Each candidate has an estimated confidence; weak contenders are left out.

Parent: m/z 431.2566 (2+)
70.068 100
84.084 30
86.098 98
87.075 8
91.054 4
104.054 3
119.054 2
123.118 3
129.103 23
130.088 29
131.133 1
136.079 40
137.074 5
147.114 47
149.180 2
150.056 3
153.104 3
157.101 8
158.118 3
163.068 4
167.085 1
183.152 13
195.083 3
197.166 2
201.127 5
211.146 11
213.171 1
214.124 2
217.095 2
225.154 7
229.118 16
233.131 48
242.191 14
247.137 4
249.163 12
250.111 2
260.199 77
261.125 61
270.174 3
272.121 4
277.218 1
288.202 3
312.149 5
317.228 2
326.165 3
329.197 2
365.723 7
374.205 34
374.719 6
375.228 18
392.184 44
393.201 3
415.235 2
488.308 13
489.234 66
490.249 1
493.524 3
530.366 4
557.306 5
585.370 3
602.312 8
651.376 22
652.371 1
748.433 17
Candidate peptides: {"LPYLDIK": "99%"}
PTMs: none
Chemical formula: C42H68N8O11
Calculated monoisotopic mass: 860.5008 Da
Error: -2.4 ppm
Intensity explained: 86%
Backbone bonds with an ion: 6 of 6
From protein: Isocitrate dehydrogenase [NADP] (LOC551276, A0A7M7R7E3)
Species: Apis mellifera
Observed mass: 860.499 Da
Residues the ladder does not order: none
Matched peaks: Imm-P 70.07; Imm-K-NH3 84.08; Imm-L/I 86.10; y1-H2O 129.10; y1-NH3 130.09; Imm-Y 136.08; y1 147.11; a2 183.15; int. LD-CO 201.13; b2 211.15; int. LD 229.12; int. PY-CO 233.13; y2-H2O 242.19; y2 260.20; int. PY 261.13; b3 374.21; y6++ 374.72; y3 375.23; int. YLD 392.18; y4 488.31; int. PYLD 489.23; b5 602.31; y5 651.38; y5 13C 652.37; y6 748.43

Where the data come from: The sample under study is from Apis mellifera. Sample details: material: sperm; time: adult male, 2-3 weeks after emergence; method: MudPIT, strong cation exchange then C18, Agilent QTOF. Digestion was done with trypsin.